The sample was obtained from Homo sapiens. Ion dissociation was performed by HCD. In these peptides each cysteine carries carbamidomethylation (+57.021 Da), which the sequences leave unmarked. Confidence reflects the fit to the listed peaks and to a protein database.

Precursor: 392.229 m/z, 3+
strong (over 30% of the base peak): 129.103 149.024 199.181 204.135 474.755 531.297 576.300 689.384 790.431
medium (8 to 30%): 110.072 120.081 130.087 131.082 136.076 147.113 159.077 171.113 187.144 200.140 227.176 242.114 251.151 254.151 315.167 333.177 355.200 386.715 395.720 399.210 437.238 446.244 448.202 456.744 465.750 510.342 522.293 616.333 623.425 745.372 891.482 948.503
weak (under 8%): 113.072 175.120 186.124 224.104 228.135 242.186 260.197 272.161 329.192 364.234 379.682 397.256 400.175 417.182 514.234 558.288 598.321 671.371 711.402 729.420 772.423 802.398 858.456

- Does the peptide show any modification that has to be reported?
  No modification to report.

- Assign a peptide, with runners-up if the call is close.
  1) ILGTTLKDEGK, 99%

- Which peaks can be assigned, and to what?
    147.113 y1
  204.135 y2
  333.177 y3
  448.202 y4
  576.300 y5
  689.384 y6
  790.431 y7
  395.720 y7^2
  891.482 y8
  446.244 y8^2
  948.503 y9
  474.755 y9^2
  531.297 y10^2
  227.176 b2
  129.103 y1-H2O
  130.087 y1-NH3
  186.124 y2-H2O
  315.167 y3-H2O
  558.288 y5-H2O
  671.371 y6-H2O
  772.423 y7-H2O
  386.715 y7-H2O^2
  437.238 y8-H2O^2
  465.750 y9-H2O^2
  522.293 y10-H2O^2
  199.181 a2
  131.082 int(GT-CO)
  159.077 int(GT)
  171.113 int(LG)
  242.186 int(LK)
  254.151 int(LGT-H2O)
  272.161 int(LGT)

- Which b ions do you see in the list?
  b2.

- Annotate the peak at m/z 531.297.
  Identity of m/z 531.297: y10^2 - the last 10 residues (LGTTLKDEGK), charge 2+.

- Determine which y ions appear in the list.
  y1, y2, y3, y4, y5, y6, y7, y8, y9 and y10.

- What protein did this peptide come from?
  WD repeat-containing protein 1 (WDR1, O75083), residues 474 to 484.